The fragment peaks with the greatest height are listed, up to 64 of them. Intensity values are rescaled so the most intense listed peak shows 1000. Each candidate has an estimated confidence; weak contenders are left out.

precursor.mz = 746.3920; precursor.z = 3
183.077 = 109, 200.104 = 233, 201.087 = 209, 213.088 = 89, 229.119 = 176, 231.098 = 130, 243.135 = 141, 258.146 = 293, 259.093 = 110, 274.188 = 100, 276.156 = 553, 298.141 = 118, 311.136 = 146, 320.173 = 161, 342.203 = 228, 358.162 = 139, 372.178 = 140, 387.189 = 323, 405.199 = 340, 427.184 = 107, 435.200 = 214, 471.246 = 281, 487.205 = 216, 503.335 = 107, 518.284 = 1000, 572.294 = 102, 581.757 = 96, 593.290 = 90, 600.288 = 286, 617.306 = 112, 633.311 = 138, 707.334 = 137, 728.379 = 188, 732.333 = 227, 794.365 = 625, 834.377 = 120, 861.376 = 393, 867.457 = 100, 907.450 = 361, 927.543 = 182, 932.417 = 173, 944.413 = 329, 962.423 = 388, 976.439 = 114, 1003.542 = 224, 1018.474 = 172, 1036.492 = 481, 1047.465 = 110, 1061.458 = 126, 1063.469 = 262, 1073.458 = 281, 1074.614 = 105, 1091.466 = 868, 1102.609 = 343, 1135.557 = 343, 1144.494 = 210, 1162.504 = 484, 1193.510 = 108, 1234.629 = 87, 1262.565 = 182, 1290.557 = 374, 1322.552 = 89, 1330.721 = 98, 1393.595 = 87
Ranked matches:
  KVFKPSQGMVVEISNGNTSSK | fairly high, 90%
Mods: none | Formula: C96H161N27O32S | Calculated mass: 2236.1522 Da | Mass error: +0.9 ppm | Intensity explained: 25% | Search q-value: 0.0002 | From protein: Fatty acid synthase subunit beta (FAS1, P07149) | Residues: 1172-1192
Explained peaks:
| m/z | ion |
|---|---|
| 593.290 | y6 |
| 707.334 | y7 |
| 794.365 | y8 |
| 907.450 | y9 |
| 1036.492 | y10 |
| 1135.557 | y11 |
| 1234.629 | y12 |
| 503.335 | b4 |
| 1003.542 | b9 |
| 1102.609 | b10 |
| 1330.721 | b12 |
| 405.199 | y4-NH3 |
| 1018.474 | y10-H2O |
| 1074.614 | a10 |
| 342.203 | int(VEI) |

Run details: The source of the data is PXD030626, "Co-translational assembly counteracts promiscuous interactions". The sample was sourced from Saccharomyces cerevisiae. Conditions of this sample: material: affinity pull-down eluate. Digestion of the proteins employed trypsin. The mass spectrometer used for acquisition was Orbitrap Fusion Lumos. Charge deconvolution was applied to those fragments whose charge was readable.